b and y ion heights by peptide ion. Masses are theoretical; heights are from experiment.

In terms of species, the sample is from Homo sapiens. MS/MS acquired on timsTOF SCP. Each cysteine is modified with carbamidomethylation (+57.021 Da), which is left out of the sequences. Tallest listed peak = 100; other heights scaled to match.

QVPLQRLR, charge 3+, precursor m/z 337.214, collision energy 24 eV
BEGIN PEAKS
391.753/100 y6++
286.685/28 y4++
441.288/18 y7++
343.227/16 y5++
572.363/12 y4
288.203/11 y2
685.447/10 y5
782.500/9 y6
444.304/8 y3
END PEAKS

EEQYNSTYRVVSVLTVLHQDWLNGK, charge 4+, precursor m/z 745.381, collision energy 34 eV
BEGIN PEAKS
499.246/100 y8++
732.367/92 y6
860.426/86 y7
655.846/81 y11++
805.438/76 y14++
761.922/74 y13++
318.177/63 y3
617.341/55 y5
387.151/28 b3
550.214/27 b4
904.507/25 y16++
END PEAKS

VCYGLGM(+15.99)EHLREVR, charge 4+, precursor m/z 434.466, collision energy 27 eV
BEGIN PEAKS
628.332/100 y10++
656.843/74 y11++
260.106/73 b2
571.790/66 y9++
543.280/66 y8++
405.241/44 y6++
336.711/40 y5++
274.187/38 y2
809.474/38 y6
469.762/37 y7++
403.230/36 y3
672.415/35 y5
738.375/35 y12++
650.297/33 b6
480.191/26 b4
938.517/21 y7
END PEAKS

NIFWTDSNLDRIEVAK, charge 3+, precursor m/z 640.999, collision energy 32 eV
BEGIN PEAKS
561.282/100 b4
847.431/81 y14++
680.857/79 y12++
375.203/72 b3
630.333/70 y11++
218.150/59 y2
446.261/56 y4
773.897/56 y13++
END PEAKS